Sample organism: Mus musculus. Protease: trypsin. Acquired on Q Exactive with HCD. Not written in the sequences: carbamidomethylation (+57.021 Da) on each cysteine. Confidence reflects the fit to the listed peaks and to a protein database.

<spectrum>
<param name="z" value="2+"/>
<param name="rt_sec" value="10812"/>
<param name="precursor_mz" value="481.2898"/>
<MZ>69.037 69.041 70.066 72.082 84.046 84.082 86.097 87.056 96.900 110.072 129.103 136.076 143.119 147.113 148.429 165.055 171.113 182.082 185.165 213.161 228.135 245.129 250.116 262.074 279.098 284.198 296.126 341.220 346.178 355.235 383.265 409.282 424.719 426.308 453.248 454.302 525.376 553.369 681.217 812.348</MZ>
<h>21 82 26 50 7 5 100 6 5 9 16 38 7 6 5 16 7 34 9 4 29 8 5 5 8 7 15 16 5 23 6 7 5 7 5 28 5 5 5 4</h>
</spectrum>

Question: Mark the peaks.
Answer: 182.082 = y1+; 296.126 = y2+; 171.113 = b2+; 228.135 = b3+; 341.220 = b4+; 454.302 = b5+; 553.369 = b6+; 279.098 = y2-NH3+; 143.119 = a2+; 426.308 = a5+; 525.376 = a6+; 185.165 = internal LV-CO; 213.161 = internal LV; 284.198 = internal GLL; 355.235 = internal AGLL; 383.265 = internal GLLV; 72.082 = immonium V; 86.097 = immonium L/I; 87.056 = immonium N; 136.076 = immonium Y

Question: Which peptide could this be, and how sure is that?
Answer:
- VAGLLVLNY	0.99

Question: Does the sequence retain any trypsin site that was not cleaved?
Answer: No, none.

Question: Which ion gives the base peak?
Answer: The peak at m/z 86.097 is assigned to immonium L/I, which represents the immonium ion of leucine or isoleucine.